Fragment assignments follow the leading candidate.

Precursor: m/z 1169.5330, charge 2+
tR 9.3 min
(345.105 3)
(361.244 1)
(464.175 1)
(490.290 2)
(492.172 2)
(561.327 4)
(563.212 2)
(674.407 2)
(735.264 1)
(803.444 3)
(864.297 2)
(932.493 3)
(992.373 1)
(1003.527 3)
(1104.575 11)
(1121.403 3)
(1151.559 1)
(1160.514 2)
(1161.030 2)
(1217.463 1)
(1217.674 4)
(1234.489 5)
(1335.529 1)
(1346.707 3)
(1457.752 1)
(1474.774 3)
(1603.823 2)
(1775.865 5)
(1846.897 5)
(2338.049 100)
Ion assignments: 345.11 -> b3, 361.24 -> y3, 464.18 -> a4, 490.29 -> y4, 492.17 -> b4, 561.33 -> y5, 563.21 -> b5, 674.41 -> y6, 735.26 -> b7, 803.44 -> y7, 864.30 -> b8, 932.49 -> y8, 992.37 -> b9, 1003.53 -> y9, 1104.58 -> y10, 1121.40 -> b10, 1160.51 -> parent-H2O(2+), 1161.03 -> parent-NH3(2+), 1217.46 -> b11-NH3, 1217.67 -> y11, 1234.49 -> b11, 1335.53 -> b12, 1346.71 -> y12, 1457.75 -> y13-NH3, 1474.77 -> y13, 1603.82 -> y14, 1775.87 -> y16, 1846.90 -> y17, 2338.05 -> parent
Top candidate: DNDFAGDEQEITAEEIAELTK, probability 99%
PTMs: none | Calculated mass: 2337.0496 Da | Bond coverage: 15 of 20 | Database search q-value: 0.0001 | Residues the ladder does not order: D1-D3, G6-D7, L19-K21

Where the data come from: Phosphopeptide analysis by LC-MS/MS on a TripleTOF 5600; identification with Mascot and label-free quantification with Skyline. Recorded for this sample: organism: Physcomitrella patens. Digestion protease: trypsin. Recorded on TripleTOF 5600.